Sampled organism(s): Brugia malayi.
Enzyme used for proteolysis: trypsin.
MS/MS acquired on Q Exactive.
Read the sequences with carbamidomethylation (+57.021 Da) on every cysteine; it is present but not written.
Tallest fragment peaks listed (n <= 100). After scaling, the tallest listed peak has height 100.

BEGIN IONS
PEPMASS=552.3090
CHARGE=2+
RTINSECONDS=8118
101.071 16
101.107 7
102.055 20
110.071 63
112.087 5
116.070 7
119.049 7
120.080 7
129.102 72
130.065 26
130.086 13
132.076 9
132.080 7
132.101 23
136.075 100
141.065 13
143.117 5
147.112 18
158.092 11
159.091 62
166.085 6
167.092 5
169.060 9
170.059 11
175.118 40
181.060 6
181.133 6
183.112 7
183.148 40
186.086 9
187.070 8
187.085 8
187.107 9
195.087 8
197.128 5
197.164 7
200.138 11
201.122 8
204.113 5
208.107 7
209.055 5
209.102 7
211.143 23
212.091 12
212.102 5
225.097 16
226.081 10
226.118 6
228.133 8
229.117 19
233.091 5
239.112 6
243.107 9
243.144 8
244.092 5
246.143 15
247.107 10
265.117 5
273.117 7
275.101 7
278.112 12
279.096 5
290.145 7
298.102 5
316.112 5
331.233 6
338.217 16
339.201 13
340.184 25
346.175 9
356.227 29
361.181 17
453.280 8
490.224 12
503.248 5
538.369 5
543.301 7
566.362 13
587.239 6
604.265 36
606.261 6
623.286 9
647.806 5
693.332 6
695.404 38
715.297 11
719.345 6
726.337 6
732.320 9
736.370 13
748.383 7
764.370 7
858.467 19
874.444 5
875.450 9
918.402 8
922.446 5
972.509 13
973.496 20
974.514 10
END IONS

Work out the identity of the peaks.
y1: 132.101
y2: 246.143
y6: 748.383
b2: 243.144
b3: 356.227
b4: 453.280
b5: 566.362
b6: 695.404
b7: 858.467
b8: 972.509
y2-H2O: 228.133
y2-NH3: 229.117
b2-NH3: 226.118
b3-H2O: 338.217
b3-NH3: 339.201
a1: 101.107
a5: 538.369
precursor-H2O++: 543.301
internal PIE: 340.184
internal PIEY: 503.248
imm(E): 102.055
imm(Y): 136.075

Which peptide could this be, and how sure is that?
KNLPIEYNL, 99%
Probably mixed in: ANQTHALWQNEADR, 3+, precursor 551.93. Ions: y1 175.118, b2 186.086, y2 290.145, y3 361.181, y4 490.224, y5 604.265, b6 623.286, y6 732.320, b7 736.370, y7 918.402, b8 922.446